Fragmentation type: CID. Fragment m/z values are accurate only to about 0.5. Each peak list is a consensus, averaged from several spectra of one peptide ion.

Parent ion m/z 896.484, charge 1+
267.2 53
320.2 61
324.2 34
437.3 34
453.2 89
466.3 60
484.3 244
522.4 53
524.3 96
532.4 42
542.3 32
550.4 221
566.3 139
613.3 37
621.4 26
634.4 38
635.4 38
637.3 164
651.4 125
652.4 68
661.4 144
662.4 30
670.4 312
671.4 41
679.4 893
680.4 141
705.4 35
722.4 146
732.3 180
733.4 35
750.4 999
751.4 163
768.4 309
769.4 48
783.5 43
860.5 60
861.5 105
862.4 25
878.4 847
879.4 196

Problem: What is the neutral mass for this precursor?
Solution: Subtract 1.00728 from the m/z and multiply the result by 1: 895.477 Da.

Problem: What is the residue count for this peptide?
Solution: It has 8 residues.

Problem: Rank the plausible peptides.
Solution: LIGEHEAK [confident]

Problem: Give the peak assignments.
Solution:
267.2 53 unassigned
320.2 61 unassigned
324.2 34 unassigned
437.3 34 unassigned
453.2 89 unassigned
466.3 60 unassigned
484.3 244 y(4)
522.4 53 unassigned
524.3 96 unassigned
532.4 42 unassigned
542.3 32 unassigned
550.4 221 b(5)
566.3 139 unassigned
613.3 37 y(5)
621.4 26 unassigned
634.4 38 unassigned
635.4 38 unassigned
637.3 164 unassigned
651.4 125 a(6)
652.4 68 unassigned
661.4 144 b(6)-18
662.4 30 b(6)-18 isotope
670.4 312 y(6)
671.4 41 y(6) isotope
679.4 893 b(6)
680.4 141 b(6) isotope
705.4 35 unassigned
722.4 146 a(7)
732.3 180 b(7)-18
733.4 35 b(7)-18 isotope
750.4 999 b(7)
751.4 163 b(7) isotope
768.4 309 unassigned
769.4 48 unassigned
783.5 43 unassigned
860.5 60 unassigned
861.5 105 unassigned
862.4 25 unassigned
878.4 847 precursor-18
879.4 196 unassigned